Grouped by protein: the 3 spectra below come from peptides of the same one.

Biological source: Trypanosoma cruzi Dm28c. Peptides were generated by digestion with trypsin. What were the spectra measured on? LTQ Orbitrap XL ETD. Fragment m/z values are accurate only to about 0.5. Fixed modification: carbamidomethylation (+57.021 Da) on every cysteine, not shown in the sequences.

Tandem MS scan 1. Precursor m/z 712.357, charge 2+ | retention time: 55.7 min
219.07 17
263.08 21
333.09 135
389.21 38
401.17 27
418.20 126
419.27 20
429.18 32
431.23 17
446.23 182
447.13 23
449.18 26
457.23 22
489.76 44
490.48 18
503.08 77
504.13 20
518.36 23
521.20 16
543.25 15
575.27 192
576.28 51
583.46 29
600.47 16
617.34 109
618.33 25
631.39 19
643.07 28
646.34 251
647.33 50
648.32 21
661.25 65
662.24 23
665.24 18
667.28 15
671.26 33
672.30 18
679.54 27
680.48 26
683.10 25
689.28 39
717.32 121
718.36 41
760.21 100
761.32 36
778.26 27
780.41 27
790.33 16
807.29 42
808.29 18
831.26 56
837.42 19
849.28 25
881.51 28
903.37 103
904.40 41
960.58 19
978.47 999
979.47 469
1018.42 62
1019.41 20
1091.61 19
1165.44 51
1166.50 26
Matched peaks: {"389.21": "y3+ +LTR", "617.34": "y5+ +PM", "780.41": "y6+ +Y", "881.51": "y7+ +T", "978.47": "y8+ +P", "489.76": "y8++", "219.07": "b2+ +SM", "333.09": "b3+ +N", "446.23": "b4+ +I", "543.25": "b5+ +P", "807.29": "b7+ +TY", "904.40": "b8+ +P", "429.18": "b4-NH3+", "790.33": "b7-NH3+", "1018.42": "b9-NH3+", "418.20": "a4+", "447.13": "b4+ iso1", "618.33": "y5+ iso1", "808.29": "b7+ iso1", "979.47": "y8+ iso1", "1019.41": "b9-NH3+ iso1"}
Candidate: SMNIPTYPMLTR [almost certain]

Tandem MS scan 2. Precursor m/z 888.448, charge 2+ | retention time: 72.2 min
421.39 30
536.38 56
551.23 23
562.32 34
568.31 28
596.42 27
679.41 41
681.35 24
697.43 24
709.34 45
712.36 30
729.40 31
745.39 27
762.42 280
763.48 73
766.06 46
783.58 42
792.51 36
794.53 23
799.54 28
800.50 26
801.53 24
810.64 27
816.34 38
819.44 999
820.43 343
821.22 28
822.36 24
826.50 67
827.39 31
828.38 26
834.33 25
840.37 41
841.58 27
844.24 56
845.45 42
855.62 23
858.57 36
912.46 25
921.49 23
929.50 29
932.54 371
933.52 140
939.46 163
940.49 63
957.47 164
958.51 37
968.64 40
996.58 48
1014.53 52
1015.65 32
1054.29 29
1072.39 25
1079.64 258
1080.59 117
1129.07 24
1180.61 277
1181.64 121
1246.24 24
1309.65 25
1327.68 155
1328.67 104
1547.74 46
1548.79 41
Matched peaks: {"536.38": "y4+", "762.42": "y6+ +PE", "819.44": "y7+ +G", "932.54": "y8+ +L", "1079.64": "y9+ +F", "1180.61": "y10+ +T", "1327.68": "y11+ +F", "1547.74": "y13+ +GY", "596.42": "b5+", "697.43": "b6+ +T", "957.47": "b8+ +FL", "1014.53": "b9+ +G", "745.39": "y6-NH3+", "1309.65": "y11-H2O+", "679.41": "b6-H2O+", "826.50": "b7-H2O+", "939.46": "b8-H2O+", "996.58": "b9-H2O+", "568.31": "a5+", "929.50": "a8+", "763.48": "y6+ iso1", "820.43": "y7+ iso1", "827.39": "b7-H2O+ iso1", "933.52": "y8+ iso1", "940.49": "b8-H2O+ iso1", "958.51": "b8+ iso1", "1015.65": "b9+ iso1", "1080.59": "y9+ iso1", "1181.64": "y10+ iso1", "1328.67": "y11+ iso1", "1548.79": "y13+ iso1"}
Candidate: VEGYFTFLGPEFLEK [almost certain]

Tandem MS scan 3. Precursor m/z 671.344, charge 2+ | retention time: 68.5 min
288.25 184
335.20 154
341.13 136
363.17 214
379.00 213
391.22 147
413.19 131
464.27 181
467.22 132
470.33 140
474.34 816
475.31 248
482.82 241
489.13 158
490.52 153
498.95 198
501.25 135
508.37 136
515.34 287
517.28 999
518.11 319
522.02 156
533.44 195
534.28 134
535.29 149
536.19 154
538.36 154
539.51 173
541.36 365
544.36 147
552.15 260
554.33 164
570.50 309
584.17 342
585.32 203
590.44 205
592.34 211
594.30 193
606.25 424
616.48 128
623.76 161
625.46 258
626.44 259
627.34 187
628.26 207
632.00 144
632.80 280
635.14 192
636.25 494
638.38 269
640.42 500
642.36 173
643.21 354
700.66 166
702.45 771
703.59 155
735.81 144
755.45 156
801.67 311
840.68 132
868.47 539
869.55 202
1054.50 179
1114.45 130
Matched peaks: {"288.25": "y2+ +LR", "474.34": "y3+ +W", "702.45": "y5+ +DI", "801.67": "y6+ +V", "341.13": "b3+ +(-17.03)-QTQ", "470.33": "b4+ +E", "541.36": "b5+ +A", "640.42": "b6+ +V", "755.45": "b7+ +D", "868.47": "b8+ +I", "1054.50": "b9+ +W", "475.31": "y3+ iso1", "703.59": "y5+ iso1", "869.55": "b8+ iso1"}
Candidate: (-17.03)-QTQEAVDIWLR [almost certain]

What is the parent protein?
Letm1 RBD domain-containing protein (TCDM_04206, V5DIA8).

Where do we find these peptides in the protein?
QTQEAVDIWLR (25-35), SMNIPTYPMLTR (221-232), VEGYFTFLGPEFLEK (292-306).

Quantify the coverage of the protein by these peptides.
38 of 395 residues, which is 10%.